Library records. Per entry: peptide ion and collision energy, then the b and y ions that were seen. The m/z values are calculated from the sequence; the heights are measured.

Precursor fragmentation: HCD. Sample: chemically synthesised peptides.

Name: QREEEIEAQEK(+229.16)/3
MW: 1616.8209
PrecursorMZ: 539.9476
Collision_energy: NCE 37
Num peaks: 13
285.167 40 b2+
336.651 70 b5++
376.276 779 y1+
393.193 30 b6++
505.318 999 y2+
543.252 150 b4+
633.377 320 y3+
672.295 969 b5+
704.414 250 y4+
785.379 370 b6+
833.457 70 y5+
914.421 410 b7+
985.458 100 b8+

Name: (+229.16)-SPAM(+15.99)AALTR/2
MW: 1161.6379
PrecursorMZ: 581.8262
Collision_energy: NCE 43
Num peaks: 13
175.119 999 y1+
276.167 110 y2+
317.202 979 b1+
389.251 70 y3+
414.255 10 b2+
460.288 110 y4+
485.292 240 b3+
531.325 250 y5+
632.328 80 b4+
703.365 70 b5+
774.402 80 b6+
846.450 30 y8+
887.486 20 b7+

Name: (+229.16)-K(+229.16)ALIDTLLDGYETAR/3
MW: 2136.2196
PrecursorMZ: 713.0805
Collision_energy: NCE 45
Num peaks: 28
175.119 350 y1+
246.156 70 y2+
294.218 220 b1++
329.736 420 b2++
347.204 170 y3+
386.278 380 b3++
442.820 110 b4++
476.246 50 y4+
500.334 999 b5++
550.858 280 b6++
587.428 160 b1+
607.400 100 b7++
639.310 30 y5+
658.465 100 b2+
663.942 20 b8++
696.331 639 y6+
721.455 40 b9++
749.966 20 b10++
771.549 80 b3+
811.358 120 y7+
884.633 20 b4+
924.442 80 y8+
999.660 90 b5+
1037.526 30 y9+
1100.708 30 b6+
1138.574 60 y10+
1253.601 20 y11+
1366.685 10 y12+